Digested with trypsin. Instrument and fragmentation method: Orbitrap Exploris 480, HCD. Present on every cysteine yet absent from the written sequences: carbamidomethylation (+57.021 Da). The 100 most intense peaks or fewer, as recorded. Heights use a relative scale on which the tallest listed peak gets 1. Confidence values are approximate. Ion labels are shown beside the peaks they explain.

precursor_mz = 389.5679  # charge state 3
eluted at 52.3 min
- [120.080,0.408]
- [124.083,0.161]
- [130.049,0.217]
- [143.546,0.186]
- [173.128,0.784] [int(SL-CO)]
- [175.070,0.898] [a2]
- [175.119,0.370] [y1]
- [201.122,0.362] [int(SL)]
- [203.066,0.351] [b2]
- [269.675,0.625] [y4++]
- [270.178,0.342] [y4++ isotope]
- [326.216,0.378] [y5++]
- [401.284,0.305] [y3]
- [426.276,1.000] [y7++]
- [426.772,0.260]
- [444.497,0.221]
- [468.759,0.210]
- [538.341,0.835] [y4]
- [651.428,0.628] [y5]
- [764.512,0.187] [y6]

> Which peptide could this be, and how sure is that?
DSLSLLHILR - confident

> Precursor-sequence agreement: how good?
m/z calculated: 389.5679. Resulting error: 0.0 ppm.